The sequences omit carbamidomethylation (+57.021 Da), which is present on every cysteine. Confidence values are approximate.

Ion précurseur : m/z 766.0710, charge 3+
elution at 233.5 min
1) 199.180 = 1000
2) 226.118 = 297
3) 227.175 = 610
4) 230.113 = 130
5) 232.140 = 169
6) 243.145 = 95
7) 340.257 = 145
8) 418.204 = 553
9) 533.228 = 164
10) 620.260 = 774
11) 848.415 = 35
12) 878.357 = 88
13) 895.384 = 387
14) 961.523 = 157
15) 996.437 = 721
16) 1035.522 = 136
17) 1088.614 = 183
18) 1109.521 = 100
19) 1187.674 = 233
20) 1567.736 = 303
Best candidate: LILFNKPFDVLTQFSDGEGR
Match probability: 0.80
Next best: LILFNKPFDVLTQFSDEGGR (confidence 0.10); LLLFNKPFDVLTQFSDGEGR (confidence 0.05)
Measured neutral mass: 2295.191 Da
Fragment assignments (best match):
232.140	y2
418.204	y4
533.228	y5
620.260	y6
895.384	y8
996.437	y9
1109.521	y10
1567.736	y14
848.415	y15^2+
1035.522	y18^2+
227.175	b2
340.257	b3
1088.614	b9
1187.674	b10
878.357	y8-NH3
199.180	a2
230.113	int(TQ)
243.145	int(NK)

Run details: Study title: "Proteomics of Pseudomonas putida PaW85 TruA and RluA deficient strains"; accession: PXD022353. Sampled organism(s): Pseudomonas putida KT2440. The sample: strain: PaW85 (KT2440 isogenic); material: whole cells; genotype: truA deletion; medium: M9 glucose + casamino acids; time: mid-log phase. For digestion, trypsin was used. Note that the instrument was LTQ Orbitrap XL.